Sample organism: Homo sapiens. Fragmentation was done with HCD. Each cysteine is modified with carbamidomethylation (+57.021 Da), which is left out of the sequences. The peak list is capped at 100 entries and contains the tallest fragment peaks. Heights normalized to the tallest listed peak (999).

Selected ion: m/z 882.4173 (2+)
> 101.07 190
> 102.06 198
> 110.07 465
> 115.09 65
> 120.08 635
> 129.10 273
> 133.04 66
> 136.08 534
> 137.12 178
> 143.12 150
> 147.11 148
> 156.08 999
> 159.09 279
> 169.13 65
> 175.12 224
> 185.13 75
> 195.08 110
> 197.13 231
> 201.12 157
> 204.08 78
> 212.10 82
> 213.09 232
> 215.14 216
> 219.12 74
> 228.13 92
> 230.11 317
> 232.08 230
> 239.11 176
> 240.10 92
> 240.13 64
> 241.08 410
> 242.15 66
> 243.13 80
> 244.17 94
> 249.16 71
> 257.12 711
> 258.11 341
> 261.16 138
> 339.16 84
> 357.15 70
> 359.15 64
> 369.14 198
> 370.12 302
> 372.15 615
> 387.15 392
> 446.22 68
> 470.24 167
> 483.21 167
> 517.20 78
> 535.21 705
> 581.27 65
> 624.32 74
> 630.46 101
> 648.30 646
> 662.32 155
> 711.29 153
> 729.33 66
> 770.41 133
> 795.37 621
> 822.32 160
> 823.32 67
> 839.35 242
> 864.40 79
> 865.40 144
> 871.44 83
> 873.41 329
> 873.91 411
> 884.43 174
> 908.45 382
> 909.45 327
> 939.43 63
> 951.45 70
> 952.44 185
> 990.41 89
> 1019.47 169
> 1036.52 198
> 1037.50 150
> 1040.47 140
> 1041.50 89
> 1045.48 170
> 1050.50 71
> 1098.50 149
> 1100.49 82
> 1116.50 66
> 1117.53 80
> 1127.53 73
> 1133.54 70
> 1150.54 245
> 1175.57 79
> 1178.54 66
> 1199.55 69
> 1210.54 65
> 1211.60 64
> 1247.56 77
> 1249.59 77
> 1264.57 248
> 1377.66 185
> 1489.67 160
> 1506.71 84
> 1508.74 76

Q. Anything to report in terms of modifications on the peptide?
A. No reportable modification.

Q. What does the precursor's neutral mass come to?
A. Computed: 1762.820 Da. Method: (m/z − 1.00728) × 2.

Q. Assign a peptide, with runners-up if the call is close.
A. QEELNNQLFLYDTH
Confidence: 0.99

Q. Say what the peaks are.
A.
| m/z | ion |
|---|---|
| 156.08 | y1 |
| 257.12 | y2 |
| 535.21 | y4 |
| 648.30 | y5 |
| 120.08 | immonium F |
| 795.37 | y6 |
| 372.15 | y3 |
| 136.08 | immonium Y |
| 110.07 | immonium H |
| 873.91 | prec-NH3^2+ |
| 241.08 | b2-NH3 |
| 387.15 | b3 |
| 908.45 | y7 |
| 258.11 | b2 |
| 873.41 | prec-H2O^2+ |
| 230.11 | a2 |
| 370.12 | b3-NH3 |
| 1150.54 | y9 |
| 839.35 | b7-NH3 |
| 215.14 | EL-CO internal |
| 1036.52 | y8 |
| 369.14 | b3-H2O |
| 102.06 | immonium E |
| 101.07 | a1 |
| 952.44 | b8-NH3 |
| 239.11 | y2-H2O |
| 1019.47 | y8-NH3 |
| 483.21 | b4-NH3 |
| 470.24 | LNNQ internal |
| 711.29 | b6-NH3 |
| 261.16 | LF internal |
| 240.10 | b2-H2O |
| 228.13 | LN internal |
| 1506.71 | y12 |
| 243.13 | EL internal |
| 517.20 | y4-H2O |
| 1247.56 | y10-NH3 |
| 357.15 | NNQ internal |
| 951.45 | b8-H2O |
| 1133.54 | y9-NH3 |
| 242.15 | QL internal |
| 1211.60 | b10-H2O |
| 359.15 | a3 |